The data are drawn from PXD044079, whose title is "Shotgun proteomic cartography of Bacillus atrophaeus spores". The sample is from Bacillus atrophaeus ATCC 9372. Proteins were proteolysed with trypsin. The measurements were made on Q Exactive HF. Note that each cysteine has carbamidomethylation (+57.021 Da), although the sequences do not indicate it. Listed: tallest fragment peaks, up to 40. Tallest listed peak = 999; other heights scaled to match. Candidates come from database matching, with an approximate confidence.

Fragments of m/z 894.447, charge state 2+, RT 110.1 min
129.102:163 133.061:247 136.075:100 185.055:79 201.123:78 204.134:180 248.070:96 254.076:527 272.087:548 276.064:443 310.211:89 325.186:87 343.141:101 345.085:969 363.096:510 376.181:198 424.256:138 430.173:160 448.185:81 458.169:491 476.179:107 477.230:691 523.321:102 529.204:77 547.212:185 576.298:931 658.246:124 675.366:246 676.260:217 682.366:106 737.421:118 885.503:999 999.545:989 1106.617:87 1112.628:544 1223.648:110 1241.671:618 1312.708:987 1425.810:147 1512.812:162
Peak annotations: y_2 at 204.13, y_4 at 376.18, y_5 at 477.23, y_6 at 576.30, y_7 at 675.37, y_9 at 885.50, y_10 at 999.55, y_11 at 1112.63, y_12 at 1241.67, y_13 at 1312.71, y_15 at 1512.81, b_2 at 276.06, b_3 at 363.10, b_4 at 476.18, b_5 at 547.21, b_6 at 676.26, y_1-H2O at 129.10, b_3-H2O at 345.09, b_4-H2O at 458.17, b_5-H2O at 529.20, b_6-H2O at 658.25, a_2 at 248.07, a_4 at 448.19, internal SI at 201.12, internal PLV at 310.21, internal INP at 325.19, internal NPLV at 424.26
Candidate sequences:
#1 DCSIAEINPLVVTGDGK (99%)
Mods: only the fixed ones
Calculated monoisotopic mass: 1786.8771 Da
Matched intensity: 81%
Bond coverage: 12 of 16
From protein: Succinate--CoA ligase [ADP-forming] subunit beta (sucC, A0ABN3Z9V8)
Taxon: Bacillus atrophaeus
Neutral mass: 1786.879 Da